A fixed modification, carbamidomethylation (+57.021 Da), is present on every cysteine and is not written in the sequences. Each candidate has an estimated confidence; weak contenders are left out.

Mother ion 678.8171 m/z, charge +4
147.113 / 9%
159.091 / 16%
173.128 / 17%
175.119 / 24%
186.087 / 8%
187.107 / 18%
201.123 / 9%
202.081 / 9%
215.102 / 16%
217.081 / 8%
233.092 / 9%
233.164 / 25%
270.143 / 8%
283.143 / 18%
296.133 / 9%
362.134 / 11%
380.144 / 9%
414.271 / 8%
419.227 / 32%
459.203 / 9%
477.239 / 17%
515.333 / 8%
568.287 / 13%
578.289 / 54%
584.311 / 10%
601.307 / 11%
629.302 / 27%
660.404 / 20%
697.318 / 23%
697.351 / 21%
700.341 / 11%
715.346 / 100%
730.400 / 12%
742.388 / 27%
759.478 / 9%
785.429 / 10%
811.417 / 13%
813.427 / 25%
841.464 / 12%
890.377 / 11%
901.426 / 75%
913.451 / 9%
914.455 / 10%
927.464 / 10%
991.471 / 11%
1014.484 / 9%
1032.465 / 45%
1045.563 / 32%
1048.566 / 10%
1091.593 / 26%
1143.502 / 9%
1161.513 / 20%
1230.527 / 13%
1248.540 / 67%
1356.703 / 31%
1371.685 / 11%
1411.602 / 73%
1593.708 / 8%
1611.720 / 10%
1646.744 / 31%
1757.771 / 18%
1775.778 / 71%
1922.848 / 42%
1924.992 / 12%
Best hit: GTHYGLLANSSSIYSEMWHTQSSR, 99%
Modified residues: none; Share of listed intensity explained: 53%; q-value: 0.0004; Observed mass: 2711.239 Da; Order taken from the database: G1-H3, Y4-L6, S12-I13, Q21-S23
Annotated peaks: 159.091 (Imm-W), 173.128 (int SI-CO), 175.119 (y1), 186.087 (int AN), 201.123 (int SI), 202.081 (int NS), 217.081 (int SE), 296.133 (b3), 362.134 (int YSE-H2O), 380.144 (int YSE), 477.239 (y4), 578.289 (y5), 601.307 (a6), 629.302 (b6), 715.346 (y6), 742.388 (b7), 785.429 (a8), 813.427 (b8), 901.426 (y7), 927.464 (b9), 1032.465 (y8), 1143.502 (y9-H2O), 1161.513 (y9), 1230.527 (y10-H2O), 1248.540 (y10), 1411.602 (y11), 1593.708 (y13-H2O), 1611.720 (y13)

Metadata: The origin of the sample is Cricetulus griseus. Sample conditions: strain: CHO cells; material: cells; extract: membrane fraction. Protease: trypsin. The instrument was Q Exactive HF. Note that fragments of known charge are reported as if singly charged.